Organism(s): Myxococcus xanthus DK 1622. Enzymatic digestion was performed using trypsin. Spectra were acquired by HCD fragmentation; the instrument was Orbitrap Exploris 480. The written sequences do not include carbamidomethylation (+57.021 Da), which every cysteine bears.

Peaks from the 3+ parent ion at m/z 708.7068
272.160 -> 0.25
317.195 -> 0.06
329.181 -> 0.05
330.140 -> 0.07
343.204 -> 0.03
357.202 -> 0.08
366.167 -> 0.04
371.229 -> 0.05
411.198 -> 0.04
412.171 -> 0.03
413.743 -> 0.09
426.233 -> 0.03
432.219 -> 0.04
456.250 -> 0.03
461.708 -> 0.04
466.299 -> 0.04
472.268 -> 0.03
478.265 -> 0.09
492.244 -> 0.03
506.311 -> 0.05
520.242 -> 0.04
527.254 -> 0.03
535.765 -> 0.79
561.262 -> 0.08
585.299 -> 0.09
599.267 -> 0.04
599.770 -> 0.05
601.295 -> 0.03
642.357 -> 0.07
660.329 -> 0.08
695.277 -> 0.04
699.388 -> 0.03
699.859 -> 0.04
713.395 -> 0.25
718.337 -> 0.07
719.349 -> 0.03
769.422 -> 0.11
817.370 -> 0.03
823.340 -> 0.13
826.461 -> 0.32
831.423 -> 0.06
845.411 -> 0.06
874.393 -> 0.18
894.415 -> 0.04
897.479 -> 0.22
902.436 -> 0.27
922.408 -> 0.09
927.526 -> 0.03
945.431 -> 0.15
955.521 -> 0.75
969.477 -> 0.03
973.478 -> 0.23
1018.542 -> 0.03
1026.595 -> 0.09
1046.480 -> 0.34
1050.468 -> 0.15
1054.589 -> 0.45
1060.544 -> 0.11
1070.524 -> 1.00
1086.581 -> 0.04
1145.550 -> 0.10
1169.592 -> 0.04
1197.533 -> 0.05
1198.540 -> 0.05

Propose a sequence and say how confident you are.
ARVESVALEVPAGGQVEDAAR 99%

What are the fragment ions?
317.195 is y3, 357.202 is b7²⁺, 411.198 is internal PAGGQ, 413.743 is b8²⁺, 432.219 is y4, 478.265 is b9²⁺, 527.254 is y11-NH3²⁺, 535.765 is y11²⁺, 561.262 is y5, 585.299 is y12²⁺, 642.357 is b6, 660.329 is y6, 713.395 is b7, 845.411 is y8, 902.436 is y9, 927.526 is a9, 955.521 is b9, 973.478 is y10, 1026.595 is a10, 1054.589 is b10, 1070.524 is y11, 1169.592 is y12
Another precursor seems to contribute: SALVTAGTDYSGFK [z=2] - 272.160 is b3, 371.229 is b4, 601.295 is y5, 817.370 is y7, 874.393 is y8, 945.431 is y9, 1046.480 is y10, 1145.550 is y11